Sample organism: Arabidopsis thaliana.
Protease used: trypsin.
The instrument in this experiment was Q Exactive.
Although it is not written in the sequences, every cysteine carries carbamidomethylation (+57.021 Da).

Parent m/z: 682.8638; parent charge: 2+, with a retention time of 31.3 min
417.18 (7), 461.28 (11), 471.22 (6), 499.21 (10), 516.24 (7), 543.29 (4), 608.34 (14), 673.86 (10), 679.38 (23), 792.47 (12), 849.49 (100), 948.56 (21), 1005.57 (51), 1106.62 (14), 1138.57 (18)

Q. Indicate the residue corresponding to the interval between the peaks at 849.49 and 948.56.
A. It works out to 99.07, which fits valine (V) (residue mass 99.07).

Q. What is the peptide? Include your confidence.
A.
1. SGNTGVGLAFTAAAK: 99%

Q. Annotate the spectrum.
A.
* 461.28 = y5
* 516.24 = b6
* 608.34 = y6
* 673.86 = precursor-18^2+
* 679.38 = y7
* 792.47 = y8
* 849.49 = y9
* 948.56 = y10
* 1005.57 = y11
* 1106.62 = y12